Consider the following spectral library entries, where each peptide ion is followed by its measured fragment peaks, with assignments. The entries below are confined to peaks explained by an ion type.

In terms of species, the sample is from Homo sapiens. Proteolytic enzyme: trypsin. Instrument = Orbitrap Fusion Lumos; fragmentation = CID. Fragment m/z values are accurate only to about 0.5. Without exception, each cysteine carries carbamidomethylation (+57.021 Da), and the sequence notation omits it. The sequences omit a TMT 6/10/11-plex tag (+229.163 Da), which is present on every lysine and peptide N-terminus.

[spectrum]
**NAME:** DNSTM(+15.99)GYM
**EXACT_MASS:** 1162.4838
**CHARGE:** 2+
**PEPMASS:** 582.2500
m/z;norm. int. [%];ion
851.51;100;b6
1014.56;52;b7
794.44;48;b5
573.35;29;precursor-H2O²⁺
647.42;20;b4
370.20;14;y3
517.28;13;y4
313.17;9;y2
546.36;5;b3
618.32;3;y5
P(correct): 99%